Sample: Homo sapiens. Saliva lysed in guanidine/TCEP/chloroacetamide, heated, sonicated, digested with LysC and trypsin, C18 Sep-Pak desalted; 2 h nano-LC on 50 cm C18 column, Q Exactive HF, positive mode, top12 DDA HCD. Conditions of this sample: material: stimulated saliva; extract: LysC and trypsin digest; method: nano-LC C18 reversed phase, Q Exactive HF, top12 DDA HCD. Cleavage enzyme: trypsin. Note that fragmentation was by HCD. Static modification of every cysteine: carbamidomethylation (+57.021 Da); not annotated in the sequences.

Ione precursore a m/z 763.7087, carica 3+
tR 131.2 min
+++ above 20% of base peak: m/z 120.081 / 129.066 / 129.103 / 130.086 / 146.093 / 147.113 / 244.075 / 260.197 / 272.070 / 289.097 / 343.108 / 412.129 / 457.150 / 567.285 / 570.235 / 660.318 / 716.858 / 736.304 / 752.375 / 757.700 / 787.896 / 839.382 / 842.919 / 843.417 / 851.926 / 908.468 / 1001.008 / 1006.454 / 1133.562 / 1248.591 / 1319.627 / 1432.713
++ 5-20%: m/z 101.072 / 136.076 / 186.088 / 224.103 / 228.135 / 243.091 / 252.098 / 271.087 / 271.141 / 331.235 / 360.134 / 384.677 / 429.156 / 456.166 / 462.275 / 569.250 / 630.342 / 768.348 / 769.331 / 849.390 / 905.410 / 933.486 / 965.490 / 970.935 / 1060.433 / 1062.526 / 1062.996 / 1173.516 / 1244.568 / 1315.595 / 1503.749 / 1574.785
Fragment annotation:
- y1, 147.113
- y2, 260.197
- y3, 331.235
- y4, 462.275
- y8, 933.486
- y9, 1062.526
- y10, 1133.562
- y10 2+, 567.285
- y11, 1248.591
- y12, 1319.627
- y12 2+, 660.318
- y13, 1432.713
- y13 2+, 716.858
- y14, 1503.749
- y14 2+, 752.375
- y15, 1574.785
- y15 2+, 787.896
- y16 2+, 851.926
- y17 2+, 908.468
- y18 2+, 965.490
- y19 2+, 1001.008
- b2, 289.097
- b3, 360.134
- y1-H2O, 129.103
- y1-NH3, 130.086
- y16-H2O 2+, 842.919
- y16-NH3 2+, 843.417
- b2-H2O, 271.087
- b2-NH3, 272.070
- b3-NH3, 343.108
- b4-H2O, 456.166
- b4-NH3, 457.150
- b5-H2O, 569.250
- b5-NH3, 570.235
- b7-H2O, 768.348
- b7-NH3, 769.331
- b8-H2O, 839.382
- b17-H2O 2+, 905.410
- b18-H2O 2+, 970.935
- b19-H2O 2+, 1006.454
- b20-H2O 2+, 1062.996
- a1, 101.072
- prec-H2O 3+, 757.700
- internal-AN, 186.088
- internal-NL, 228.135
- internal-QAA, 271.141
Candidates, best first: {"QCANLQAAIADAEQ(+0.98)RGEMALK": 0.99}
Monoisotopic mass: 2288.0889 Da | Observed mass: 2288.104 Da | Residues whose order the peaks leave open: Q1-C2, Q14-E17